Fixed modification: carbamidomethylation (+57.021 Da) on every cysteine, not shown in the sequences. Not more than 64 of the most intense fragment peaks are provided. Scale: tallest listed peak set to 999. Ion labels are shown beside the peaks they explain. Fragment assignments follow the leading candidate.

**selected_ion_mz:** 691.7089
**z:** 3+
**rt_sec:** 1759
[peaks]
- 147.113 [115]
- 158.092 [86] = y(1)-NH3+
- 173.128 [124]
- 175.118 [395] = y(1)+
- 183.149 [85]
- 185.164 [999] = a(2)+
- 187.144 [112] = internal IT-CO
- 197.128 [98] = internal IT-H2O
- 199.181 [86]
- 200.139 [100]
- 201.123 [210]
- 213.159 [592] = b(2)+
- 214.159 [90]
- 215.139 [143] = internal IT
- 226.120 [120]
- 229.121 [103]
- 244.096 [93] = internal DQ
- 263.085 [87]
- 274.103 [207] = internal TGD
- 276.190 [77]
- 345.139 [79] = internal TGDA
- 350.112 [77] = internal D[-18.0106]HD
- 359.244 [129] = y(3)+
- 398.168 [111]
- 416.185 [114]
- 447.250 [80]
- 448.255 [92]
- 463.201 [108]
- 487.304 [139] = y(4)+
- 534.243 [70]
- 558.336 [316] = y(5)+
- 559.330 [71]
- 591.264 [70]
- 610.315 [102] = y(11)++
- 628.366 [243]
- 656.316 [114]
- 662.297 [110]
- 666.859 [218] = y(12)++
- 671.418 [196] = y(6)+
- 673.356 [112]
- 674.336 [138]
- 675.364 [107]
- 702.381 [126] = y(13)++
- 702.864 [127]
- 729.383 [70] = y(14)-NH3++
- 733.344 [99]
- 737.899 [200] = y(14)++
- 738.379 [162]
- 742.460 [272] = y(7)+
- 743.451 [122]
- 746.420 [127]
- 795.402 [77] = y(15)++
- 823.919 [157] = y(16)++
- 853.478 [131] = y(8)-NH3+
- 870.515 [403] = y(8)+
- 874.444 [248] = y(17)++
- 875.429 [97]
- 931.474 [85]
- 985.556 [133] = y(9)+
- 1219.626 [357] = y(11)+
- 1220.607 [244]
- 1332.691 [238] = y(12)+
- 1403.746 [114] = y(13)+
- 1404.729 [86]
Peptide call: IVITGDAALD[-18.0106]HDQALAQAIR [strong]
Theoretical neutral mass: 2072.1015 Da | Mass error: +1.6 ppm | Explained intensity: 63% | Backbone bonds with an ion: 16 of 19 | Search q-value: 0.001 | Measured neutral mass: 2072.105 Da | Order taken from the database: I1-V2, D10-H11, A18-I19

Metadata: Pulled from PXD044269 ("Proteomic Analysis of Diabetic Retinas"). Material from Mus musculus was analysed. Experimental condition: strain: C57BL/6J; material: retina; extract: global proteome (no glycan enrichment). enzyme=trypsin. Run on LTQ Orbitrap Velos, fragmented with HCD.